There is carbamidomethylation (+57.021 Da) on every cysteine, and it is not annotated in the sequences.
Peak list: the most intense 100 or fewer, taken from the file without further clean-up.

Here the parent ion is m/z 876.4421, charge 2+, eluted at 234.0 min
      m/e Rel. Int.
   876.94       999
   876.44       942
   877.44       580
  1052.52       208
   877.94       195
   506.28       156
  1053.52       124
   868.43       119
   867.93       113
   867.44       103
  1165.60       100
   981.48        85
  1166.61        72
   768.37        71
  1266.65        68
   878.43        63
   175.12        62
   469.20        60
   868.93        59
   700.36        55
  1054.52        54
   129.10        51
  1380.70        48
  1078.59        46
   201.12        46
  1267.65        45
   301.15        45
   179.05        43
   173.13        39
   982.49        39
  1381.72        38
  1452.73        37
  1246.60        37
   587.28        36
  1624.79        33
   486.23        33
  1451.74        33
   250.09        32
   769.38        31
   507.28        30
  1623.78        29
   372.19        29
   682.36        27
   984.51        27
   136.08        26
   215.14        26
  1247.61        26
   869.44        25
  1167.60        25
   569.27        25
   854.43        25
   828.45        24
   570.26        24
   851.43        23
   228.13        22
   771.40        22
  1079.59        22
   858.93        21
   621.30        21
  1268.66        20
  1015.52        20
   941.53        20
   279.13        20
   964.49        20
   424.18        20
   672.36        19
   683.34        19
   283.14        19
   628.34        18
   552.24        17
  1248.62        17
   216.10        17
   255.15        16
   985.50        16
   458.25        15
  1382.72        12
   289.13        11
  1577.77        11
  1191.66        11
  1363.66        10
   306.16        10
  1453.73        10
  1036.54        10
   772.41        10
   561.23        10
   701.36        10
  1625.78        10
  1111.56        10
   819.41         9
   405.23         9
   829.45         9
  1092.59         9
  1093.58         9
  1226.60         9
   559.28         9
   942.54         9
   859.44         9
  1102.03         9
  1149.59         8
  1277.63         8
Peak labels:
175.12  y1
306.16  y2
405.23  y3
506.28  y4
621.30  y5
768.37  y6
867.44  y7
981.48  y8
1052.52  y9
1165.60  y10
1266.65  y11
1380.70  y12
1451.74  y13
1623.78  y15
301.15  b3
372.19  b4
486.23  b5
587.28  b6
700.36  b7
771.40  b8
984.51  b10
1246.60  b12
1577.77  b15
289.13  y2-17
1363.66  y12-17
283.14  b3-18
469.20  b5-17
569.27  b6-18
570.26  b6-17
682.36  b7-18
559.28  a6
672.36  a7
876.44  prec(2+)
173.13  internal TV-28
201.12  internal TV
215.14  internal TI
216.10  internal NT
507.28  y4 iso1
701.36  b7 iso1
769.38  y6 iso1
876.94  prec(2+) iso1
877.44  prec(2+) iso2
877.94  prec(2+) iso3
982.49  y8 iso1
985.50  b10 iso1
1053.52  y9 iso1
1054.52  y9 iso2
1166.61  y10 iso1
1247.61  b12 iso1
1248.62  b12 iso2
1267.65  y11 iso1
1268.66  y11 iso2
1624.79  y15 iso1
Hits:
1. KGDANTIANVFDTVMR | 0.99
Modified residues: none; Formula: C74H122N22O25S; Calculated mass: 1750.8672 Da; Mass error: +1.4 ppm; Matched intensity: 81%; Bond coverage: 14 of 15; Protein: Membrane-associated phosphatidylinositol transfer protein 2 (PITPNM2, Q9BZ72); Location: 446-461; Organism: Homo sapiens; Order not fixed by the main ion series: G2-D3

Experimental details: Sampled organism(s): Homo sapiens. Cleavage enzyme: trypsin. Fragmentation | HCD.